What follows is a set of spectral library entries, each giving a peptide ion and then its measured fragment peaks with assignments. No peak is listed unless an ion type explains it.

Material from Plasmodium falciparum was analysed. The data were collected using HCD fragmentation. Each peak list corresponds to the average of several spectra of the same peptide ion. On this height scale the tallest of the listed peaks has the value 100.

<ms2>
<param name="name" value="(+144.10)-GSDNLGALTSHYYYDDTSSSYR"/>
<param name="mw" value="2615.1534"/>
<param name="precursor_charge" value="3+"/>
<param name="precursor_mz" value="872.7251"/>
<peak_mz>110.071 136.076 145.109 301.130 404.190 518.233 590.297 631.316 680.832 688.338 700.326 759.374 762.363 815.351 930.379 1042.528 1060.532 1093.442</peak_mz>
<I>27 36 15 13 88 77 60 49 26 68 84 100 13 54 30 18 13 14</I>
<label>"imm(H)" "imm(Y)" "intact tag" "HY internal" "b3" "b4" "b11-H2O++" "b5" "b12++" "b6" "y6" "b7" "b13++" "y7" "y8" "b10-H2O" "b10" "y9"</label>
</ms2>
Conf.: near certain, 99%

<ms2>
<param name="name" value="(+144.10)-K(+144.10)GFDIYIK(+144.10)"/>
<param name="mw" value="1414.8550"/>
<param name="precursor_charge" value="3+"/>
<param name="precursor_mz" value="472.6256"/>
<peak_mz>136.076 145.109 209.156 237.667 274.188 291.215 311.202 368.716 404.299 425.258 466.622 506.790 567.363 593.402 621.397 680.447 736.424 795.474 849.508</peak_mz>
<I>7 8 3 1 1 43 13 100 33 4 1 3 25 2 2 12 11 2 4</I>
<label>"imm(Y)" "intact tag" "b1++" "b2++" "y1-NH3" "y1" "b3++" "b4++" "y2" "b5++" "parent-H2O+++" "b6++" "y3" "a3" "b3" "y4" "b4" "y5" "b5"</label>
</ms2>
Conf.: near certain, 99%